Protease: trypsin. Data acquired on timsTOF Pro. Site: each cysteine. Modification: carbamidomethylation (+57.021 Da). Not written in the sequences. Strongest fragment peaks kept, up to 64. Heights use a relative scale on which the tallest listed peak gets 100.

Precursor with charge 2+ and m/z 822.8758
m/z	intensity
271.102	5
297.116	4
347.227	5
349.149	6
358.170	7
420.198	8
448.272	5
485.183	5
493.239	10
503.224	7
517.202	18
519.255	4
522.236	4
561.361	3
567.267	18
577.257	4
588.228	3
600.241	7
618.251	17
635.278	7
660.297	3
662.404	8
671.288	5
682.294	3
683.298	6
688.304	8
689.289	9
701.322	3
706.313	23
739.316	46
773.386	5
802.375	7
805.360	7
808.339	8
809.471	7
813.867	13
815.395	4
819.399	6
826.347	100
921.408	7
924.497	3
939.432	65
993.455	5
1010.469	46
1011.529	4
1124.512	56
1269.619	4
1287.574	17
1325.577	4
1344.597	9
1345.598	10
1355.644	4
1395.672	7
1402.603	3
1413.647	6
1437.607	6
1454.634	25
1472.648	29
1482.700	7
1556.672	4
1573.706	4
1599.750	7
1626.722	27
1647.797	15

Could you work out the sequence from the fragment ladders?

Taking the precursor at m/z 822.8758 with its charge of 2+, we get a neutral mass of 1643.737 Da.

Reading the y ions from the C-terminus, with water plus a proton (19.018) as the start:
y ion 420.198: +401.180 = residues left unassigned
y ion 567.267: +147.069 = F
y ion 682.294: +115.027 = D
y ion 739.316: +57.022 = G
y ion 826.347: +87.031 = S
y ion 939.432: +113.085 = L/I
y ion 1010.469: +71.037 = A
y ion 1124.512: +114.043 = N
y ion 1287.574: +163.062 = Y
y ion 1344.597: +57.023 = G
y ion 1472.648: +128.051 = Q
y ion 1573.706: +101.058 = T
Between the last y ion and the whole peptide (MH+): 71.04 = A

We read the b series from the N-terminus, starting from a proton (1.007):
b ion 358.170: +357.163 = residues left unassigned
b ion 635.278: +277.108 = a gap consistent with N + Y
b ion 706.313: +71.035 = A
b ion 819.399: +113.086 = L/I

Putting the steps together: ATQGYNALSGDF(401.180 Da). This is not a full sequence. L stands for leucine or isoleucine, which have the same mass.

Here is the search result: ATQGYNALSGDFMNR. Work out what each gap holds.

401.180 = MNR (calculated 401.185)
Total: 1643.736 Da calculated, 1643.737 Da from the precursor.

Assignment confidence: near certain
Fragment annotation:
m/z 420.198: y3
m/z 567.267: y4
m/z 682.294: y5
m/z 739.316: y6
m/z 826.347: y7
m/z 939.432: y8
m/z 1010.469: y9
m/z 1124.512: y10
m/z 1287.574: y11
m/z 1344.597: y12
m/z 1472.648: y13
m/z 1573.706: y14
m/z 358.170: b4
m/z 635.278: b6
m/z 706.313: b7
m/z 819.399: b8
m/z 808.339: y7-H2O
m/z 1454.634: y13-H2O
m/z 1556.672: y14-NH3
m/z 503.224: b5-H2O
m/z 618.251: b6-NH3
m/z 688.304: b7-H2O
m/z 689.289: b7-NH3
m/z 802.375: b8-NH3
m/z 813.867: p-H2O++
m/z 349.149: internal-QGY
m/z 1345.598: y12 isotope